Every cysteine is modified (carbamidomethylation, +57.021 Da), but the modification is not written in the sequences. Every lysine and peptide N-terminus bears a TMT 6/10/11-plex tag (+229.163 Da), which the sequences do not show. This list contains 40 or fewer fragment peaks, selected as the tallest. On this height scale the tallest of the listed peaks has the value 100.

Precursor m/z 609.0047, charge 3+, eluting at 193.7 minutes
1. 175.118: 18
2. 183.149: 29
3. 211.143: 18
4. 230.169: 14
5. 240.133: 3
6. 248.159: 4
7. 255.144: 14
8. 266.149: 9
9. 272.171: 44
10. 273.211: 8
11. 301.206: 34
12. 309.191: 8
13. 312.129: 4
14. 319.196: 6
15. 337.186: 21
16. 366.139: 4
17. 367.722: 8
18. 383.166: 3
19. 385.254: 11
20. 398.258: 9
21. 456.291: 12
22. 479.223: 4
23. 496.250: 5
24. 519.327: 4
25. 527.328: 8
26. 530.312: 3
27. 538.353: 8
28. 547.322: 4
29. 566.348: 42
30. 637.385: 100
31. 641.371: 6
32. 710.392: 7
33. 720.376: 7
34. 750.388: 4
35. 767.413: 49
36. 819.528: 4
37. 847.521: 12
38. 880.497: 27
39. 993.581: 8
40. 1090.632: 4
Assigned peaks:
y1 175.118
internal-PL-CO 183.149
internal-PL 211.143
intact tag 230.169
internal-PAA 240.133
y2-NH3 255.144
internal-PPA 266.149
y2 272.171
a1 273.211
b1 301.206
internal-PPAA 337.186
y3 385.254
b2 398.258
y4 456.291
y5 527.328
a4 538.353
internal-PPAAPL 547.322
b4 566.348
b5 637.385
y6 641.371
y7-H3PO4 710.392
y8-H3PO4 767.413
a7 819.528
b7 847.521
y9-H3PO4 880.497
y10-H3PO4 993.581
y11-H3PO4 1090.632
Hits:
1) APPAAPLLGS[+79.9663]NAALPR: 0.99
Modified residues: phosphorylation on S10 | Elemental formula: C76[13C]4H135N21[15N]O24P | Calculated mass: 1823.9862 Da | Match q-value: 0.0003 | Species: Chlamydomonas reinhardtii | Precursor neutral mass: 1823.992 Da | Residues the ladder does not order: P3-A4, P6-L7, L8-S10

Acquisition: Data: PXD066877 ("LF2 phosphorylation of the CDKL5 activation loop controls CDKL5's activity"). Biological source: Chlamydomonas reinhardtii. Conditions of this sample: method: TMT 6-plex, Q Exactive Plus. Protein digestion was performed with trypsin. Fragmentation | HCD.